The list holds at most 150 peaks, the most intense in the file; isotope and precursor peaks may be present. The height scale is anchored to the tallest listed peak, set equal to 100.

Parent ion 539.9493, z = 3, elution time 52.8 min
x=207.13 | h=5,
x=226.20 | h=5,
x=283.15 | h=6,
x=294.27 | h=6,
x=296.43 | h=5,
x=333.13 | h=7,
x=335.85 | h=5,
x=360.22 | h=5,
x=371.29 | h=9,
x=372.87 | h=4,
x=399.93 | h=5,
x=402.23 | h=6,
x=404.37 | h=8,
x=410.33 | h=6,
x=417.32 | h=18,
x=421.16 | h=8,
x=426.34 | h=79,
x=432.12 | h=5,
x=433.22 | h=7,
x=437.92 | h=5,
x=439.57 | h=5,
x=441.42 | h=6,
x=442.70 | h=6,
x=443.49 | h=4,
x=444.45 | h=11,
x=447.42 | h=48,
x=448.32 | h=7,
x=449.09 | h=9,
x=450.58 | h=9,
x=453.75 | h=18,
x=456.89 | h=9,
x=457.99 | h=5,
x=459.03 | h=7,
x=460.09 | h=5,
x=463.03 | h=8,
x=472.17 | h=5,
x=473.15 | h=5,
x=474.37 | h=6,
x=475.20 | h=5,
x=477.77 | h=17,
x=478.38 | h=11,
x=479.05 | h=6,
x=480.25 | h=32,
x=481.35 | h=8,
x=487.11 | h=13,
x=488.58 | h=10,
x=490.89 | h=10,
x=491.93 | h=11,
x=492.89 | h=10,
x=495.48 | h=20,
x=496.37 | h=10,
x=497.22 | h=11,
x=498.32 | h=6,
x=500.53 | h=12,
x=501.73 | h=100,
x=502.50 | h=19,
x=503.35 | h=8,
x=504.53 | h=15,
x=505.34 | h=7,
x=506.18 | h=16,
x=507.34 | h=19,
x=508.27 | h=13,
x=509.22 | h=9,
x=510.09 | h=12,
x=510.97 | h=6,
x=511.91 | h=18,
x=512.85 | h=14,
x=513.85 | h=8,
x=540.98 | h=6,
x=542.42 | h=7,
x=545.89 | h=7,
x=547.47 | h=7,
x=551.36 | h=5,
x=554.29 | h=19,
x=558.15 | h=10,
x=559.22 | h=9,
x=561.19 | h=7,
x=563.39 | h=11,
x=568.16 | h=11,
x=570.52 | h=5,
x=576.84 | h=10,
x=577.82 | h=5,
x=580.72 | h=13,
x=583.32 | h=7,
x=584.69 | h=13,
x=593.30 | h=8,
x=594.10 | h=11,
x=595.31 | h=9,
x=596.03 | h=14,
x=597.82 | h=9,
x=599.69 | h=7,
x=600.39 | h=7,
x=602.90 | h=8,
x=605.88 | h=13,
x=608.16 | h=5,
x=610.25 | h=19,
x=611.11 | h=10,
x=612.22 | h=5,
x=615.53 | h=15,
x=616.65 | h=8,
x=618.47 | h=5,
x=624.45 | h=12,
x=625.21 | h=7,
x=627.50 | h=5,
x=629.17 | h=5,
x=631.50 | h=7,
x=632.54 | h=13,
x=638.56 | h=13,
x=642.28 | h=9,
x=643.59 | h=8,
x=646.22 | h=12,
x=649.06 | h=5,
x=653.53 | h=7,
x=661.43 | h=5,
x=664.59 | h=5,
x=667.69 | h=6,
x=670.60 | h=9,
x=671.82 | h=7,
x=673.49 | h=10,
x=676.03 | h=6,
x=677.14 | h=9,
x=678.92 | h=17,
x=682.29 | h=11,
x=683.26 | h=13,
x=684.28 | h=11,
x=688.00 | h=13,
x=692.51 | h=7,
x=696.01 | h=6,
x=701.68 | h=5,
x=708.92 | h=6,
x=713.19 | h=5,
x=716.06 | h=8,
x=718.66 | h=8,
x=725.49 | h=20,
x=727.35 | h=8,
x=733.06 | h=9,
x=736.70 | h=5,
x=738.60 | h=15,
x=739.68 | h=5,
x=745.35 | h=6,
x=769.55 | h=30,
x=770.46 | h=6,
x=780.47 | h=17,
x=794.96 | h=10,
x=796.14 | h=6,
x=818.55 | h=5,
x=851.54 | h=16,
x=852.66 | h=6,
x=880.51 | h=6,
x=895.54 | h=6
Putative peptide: DQRVPELGDKFASR, secure
Modified residues: none
Chemical formula: C69H112N22O23
Calculated mass: 1616.8271 Da
Explained intensity: 18%
Bond coverage: 8 of 13
Measured neutral mass: 1616.826 Da
Order not fixed by the main ion series: R3-P5, D9-K10, A12-R14
Annotation:
  333.13 y3
  447.42 y8 2+
  480.25 y4
  501.73 y13 3+
  511.91 y9 2+
  678.92 b12 2+ or y12-H2O 2+
  688.00 y12 2+
  725.49 b6
  780.47 y7
  895.54 b8

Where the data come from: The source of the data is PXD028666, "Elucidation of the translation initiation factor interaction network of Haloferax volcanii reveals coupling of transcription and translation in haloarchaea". Species of origin: Haloferax volcanii. The sample: material: cytoplasmic extract, nickel affinity eluate; extract: His6-tag co-affinity isolation, tryptic digest. The proteins underwent trypsin digestion. Instrument: LTQ Orbitrap Velos, CID. Fragment m/z values are accurate only to about 0.5.